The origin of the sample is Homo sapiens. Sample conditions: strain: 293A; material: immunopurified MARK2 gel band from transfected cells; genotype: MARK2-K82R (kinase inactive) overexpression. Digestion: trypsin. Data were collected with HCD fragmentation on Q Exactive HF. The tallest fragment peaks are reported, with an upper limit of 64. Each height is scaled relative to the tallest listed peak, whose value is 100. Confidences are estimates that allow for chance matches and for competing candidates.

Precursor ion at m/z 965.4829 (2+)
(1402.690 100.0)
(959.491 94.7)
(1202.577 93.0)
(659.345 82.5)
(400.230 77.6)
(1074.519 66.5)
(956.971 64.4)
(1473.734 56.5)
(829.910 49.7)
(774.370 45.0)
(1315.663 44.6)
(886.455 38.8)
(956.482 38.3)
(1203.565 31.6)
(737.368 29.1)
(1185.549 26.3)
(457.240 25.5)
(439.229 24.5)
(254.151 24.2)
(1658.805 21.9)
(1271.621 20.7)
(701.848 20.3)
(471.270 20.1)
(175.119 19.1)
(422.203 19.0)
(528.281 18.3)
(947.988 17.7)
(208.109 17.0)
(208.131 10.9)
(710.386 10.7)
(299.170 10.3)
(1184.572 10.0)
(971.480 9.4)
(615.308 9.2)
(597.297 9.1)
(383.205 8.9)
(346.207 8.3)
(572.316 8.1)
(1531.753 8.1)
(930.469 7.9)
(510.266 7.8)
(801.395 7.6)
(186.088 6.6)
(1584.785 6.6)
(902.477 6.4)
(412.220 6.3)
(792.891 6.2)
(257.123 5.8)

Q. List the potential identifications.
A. ASLGQASIQN[+0.9840]GKDSTAPQR [near certain]

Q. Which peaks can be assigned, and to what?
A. 1402.690 -> y13, 959.491 -> y9, 1202.577 -> y11, 659.345 -> y6, 400.230 -> y3, 1074.519 -> y10, 956.971 -> precursor-NH3^2, 1473.734 -> y14, 829.910 -> y16^2, 774.370 -> y7, 1315.663 -> y12, 886.455 -> y17^2, 956.482 -> precursor-H2O^2, 737.368 -> y14^2, 1185.549 -> y11-NH3, 457.240 -> b5, 439.229 -> b5-H2O, 254.151 -> b3-H2O, 1658.805 -> y16, 1271.621 -> b13, 701.848 -> y13^2, 471.270 -> y4, 175.119 -> y1, 528.281 -> b6, 710.386 -> b8-H2O, 299.170 -> internal LGQ, 1184.572 -> y11-H2O, 971.480 -> b10, 615.308 -> b7, 597.297 -> b7-H2O, 383.205 -> y3-NH3, 572.316 -> y5, 510.266 -> b6-H2O, 801.395 -> y15^2, 186.088 -> internal GQ, 902.477 -> y8, 792.891 -> y15-NH3^2, 257.123 -> internal GQA